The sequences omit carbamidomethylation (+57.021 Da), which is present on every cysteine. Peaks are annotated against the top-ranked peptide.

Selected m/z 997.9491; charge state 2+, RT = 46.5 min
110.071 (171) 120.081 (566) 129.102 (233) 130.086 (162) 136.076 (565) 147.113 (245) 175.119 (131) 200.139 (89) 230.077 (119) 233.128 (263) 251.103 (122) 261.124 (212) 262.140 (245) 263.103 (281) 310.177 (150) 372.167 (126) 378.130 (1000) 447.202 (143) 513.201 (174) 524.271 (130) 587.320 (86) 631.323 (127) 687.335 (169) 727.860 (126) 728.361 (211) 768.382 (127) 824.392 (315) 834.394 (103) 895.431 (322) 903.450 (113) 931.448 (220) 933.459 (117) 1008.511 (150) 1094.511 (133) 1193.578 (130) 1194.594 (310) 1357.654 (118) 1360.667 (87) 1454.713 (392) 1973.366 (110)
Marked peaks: 110.071 (imm(H)) | 120.081 (imm(F)) | 129.102 (y1-H2O) | 130.086 (y1-NH3) | 136.076 (imm(Y)) | 147.113 (y1) | 233.128 (YP-CO internal) | 261.124 (YP internal) | 262.140 (y2) | 263.103 (b2) | 372.167 (AHY internal) | 378.130 (b3) | 447.202 (PYW internal) | 524.271 (y4) | 631.323 (PYWIA internal) | 687.335 (y5) | 727.860 (y11++) | 728.361 (y11++ isotope) | 768.382 (PYWIAH internal) | 824.392 (y6) | 895.431 (y7) | 1008.511 (y8) | 1194.594 (y9) | 1357.654 (y10) | 1454.713 (y11)
Possible sequences:
1) FDDYPYWIAHYYVDK: 99%
Mods: none
Formula: C99H123N19O26
Calculated mass: 1993.8887 Da
Precursor mass error: -2.5 ppm
Intensity explained: 78%
Residues the ladder does not order: F1-D2, Y12-V13

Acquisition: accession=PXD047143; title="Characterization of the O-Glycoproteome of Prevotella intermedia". The sample material stems from Prevotella intermedia ATCC 25611 = DSM 20706. The sample: strain: ATCC 25611. For digestion, trypsin was used. Run on Orbitrap Fusion Lumos.